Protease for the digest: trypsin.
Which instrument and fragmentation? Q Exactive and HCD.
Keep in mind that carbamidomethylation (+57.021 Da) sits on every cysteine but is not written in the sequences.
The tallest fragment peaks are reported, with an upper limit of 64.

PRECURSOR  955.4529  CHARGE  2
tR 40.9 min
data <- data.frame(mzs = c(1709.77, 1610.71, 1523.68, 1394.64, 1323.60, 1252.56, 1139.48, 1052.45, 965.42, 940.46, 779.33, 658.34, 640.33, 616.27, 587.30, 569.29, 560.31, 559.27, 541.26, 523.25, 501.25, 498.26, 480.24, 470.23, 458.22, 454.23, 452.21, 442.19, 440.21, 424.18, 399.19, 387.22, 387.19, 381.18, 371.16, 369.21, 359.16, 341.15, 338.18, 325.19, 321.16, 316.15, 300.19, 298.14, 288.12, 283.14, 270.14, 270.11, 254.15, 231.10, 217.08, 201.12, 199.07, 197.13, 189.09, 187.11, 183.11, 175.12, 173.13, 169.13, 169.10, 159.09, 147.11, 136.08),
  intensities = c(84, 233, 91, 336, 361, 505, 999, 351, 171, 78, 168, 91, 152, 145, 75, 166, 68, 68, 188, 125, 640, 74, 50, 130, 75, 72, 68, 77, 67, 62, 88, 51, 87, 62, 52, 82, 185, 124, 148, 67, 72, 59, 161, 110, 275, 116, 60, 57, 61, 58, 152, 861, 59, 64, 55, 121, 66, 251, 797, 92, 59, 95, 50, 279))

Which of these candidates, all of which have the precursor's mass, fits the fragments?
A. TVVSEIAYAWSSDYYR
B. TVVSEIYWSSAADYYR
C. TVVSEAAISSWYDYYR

C, peptide TVVSEAAISSWYDYYR. Matched b and y ions by option: 11 for A, 11 for B and 19 for C.

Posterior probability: 0.99
Ion assignments: 136.08 -> imm Y | 159.09 -> imm W | 169.10 -> int. VS-H2O | 173.13 -> a2 | 175.12 -> y1 | 183.11 -> b2-H2O | 187.11 -> int. VS | 189.09 -> int. SE-CO | 199.07 -> int. SE-H2O | 201.12 -> b2 | 217.08 -> int. SE | 270.11 -> int. SEA-H2O | 288.12 -> int. SEA | 298.14 -> int. VSE-H2O | 300.19 -> b3 | 316.15 -> int. VSE | 321.16 -> y2-NH3 | 338.18 -> y2 | 359.16 -> int. SEAA | 369.21 -> b4-H2O | 387.19 -> int. VSEA | 387.22 -> b4 | 498.26 -> b5-H2O | 501.25 -> y3 | 569.29 -> b6-H2O | 587.30 -> b6 | 616.27 -> y4 | 640.33 -> b7-H2O | 658.34 -> b7 | 779.33 -> y5 | 965.42 -> y6 | 1052.45 -> y7 | 1139.48 -> y8 | 1252.56 -> y9 | 1323.60 -> y10 | 1394.64 -> y11 | 1523.68 -> y12 | 1610.71 -> y13 | 1709.77 -> y14